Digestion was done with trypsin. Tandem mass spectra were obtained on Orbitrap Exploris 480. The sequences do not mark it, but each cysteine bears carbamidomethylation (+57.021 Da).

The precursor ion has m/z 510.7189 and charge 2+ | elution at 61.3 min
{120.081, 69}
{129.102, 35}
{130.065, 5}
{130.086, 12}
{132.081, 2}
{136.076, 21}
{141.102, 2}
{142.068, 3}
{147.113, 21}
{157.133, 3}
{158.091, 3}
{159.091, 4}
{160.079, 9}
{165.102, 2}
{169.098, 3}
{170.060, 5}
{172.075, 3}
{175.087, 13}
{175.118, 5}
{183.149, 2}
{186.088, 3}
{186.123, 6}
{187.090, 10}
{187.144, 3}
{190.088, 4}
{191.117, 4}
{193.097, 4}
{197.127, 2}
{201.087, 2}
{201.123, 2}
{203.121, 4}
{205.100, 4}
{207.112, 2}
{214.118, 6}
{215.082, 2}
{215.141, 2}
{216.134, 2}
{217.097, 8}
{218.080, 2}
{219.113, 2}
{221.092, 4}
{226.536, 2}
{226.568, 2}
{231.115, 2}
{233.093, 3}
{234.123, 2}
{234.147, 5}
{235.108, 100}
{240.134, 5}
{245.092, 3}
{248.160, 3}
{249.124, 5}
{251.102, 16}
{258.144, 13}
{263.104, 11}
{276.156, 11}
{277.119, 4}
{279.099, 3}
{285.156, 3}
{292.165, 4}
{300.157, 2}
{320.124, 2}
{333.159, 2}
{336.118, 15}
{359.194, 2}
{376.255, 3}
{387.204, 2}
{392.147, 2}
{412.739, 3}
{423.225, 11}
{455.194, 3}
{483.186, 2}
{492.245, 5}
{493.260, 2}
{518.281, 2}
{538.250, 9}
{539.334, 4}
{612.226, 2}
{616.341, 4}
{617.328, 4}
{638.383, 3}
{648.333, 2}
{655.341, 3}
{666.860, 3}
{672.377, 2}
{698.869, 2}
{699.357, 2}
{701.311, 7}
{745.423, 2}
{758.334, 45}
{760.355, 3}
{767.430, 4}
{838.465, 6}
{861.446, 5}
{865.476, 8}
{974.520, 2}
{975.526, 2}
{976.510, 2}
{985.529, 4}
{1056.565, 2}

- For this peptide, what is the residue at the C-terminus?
  Lysine, i.e. K.

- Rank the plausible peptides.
  1. DFGYDFEK, probability 0.99

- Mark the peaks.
  147.113	y1
276.156	y2
423.225	y3
538.250	y4
701.311	y5
758.334	y6
263.104	b2
320.124	b3
483.186	b4
129.102	y1-H2O
130.086	y1-NH3
258.144	y2-H2O
245.092	b2-H2O
235.108	a2
455.194	a4
193.097	int(GY-CO)
221.092	int(GY)
249.124	int(FE-CO)
251.102	int(YD-CO)
277.119	int(FE)
279.099	int(YD)
336.118	int(GYD)
392.147	int(DFE)
120.081	imm F
136.076	imm Y
Another precursor seems to contribute: MMVNAFAEVYKTK/3 at m/z 511.26, with y2 248.160, y3 376.255, y5 638.383, y6 767.430, y7 838.465, y8 985.529, y9 1056.565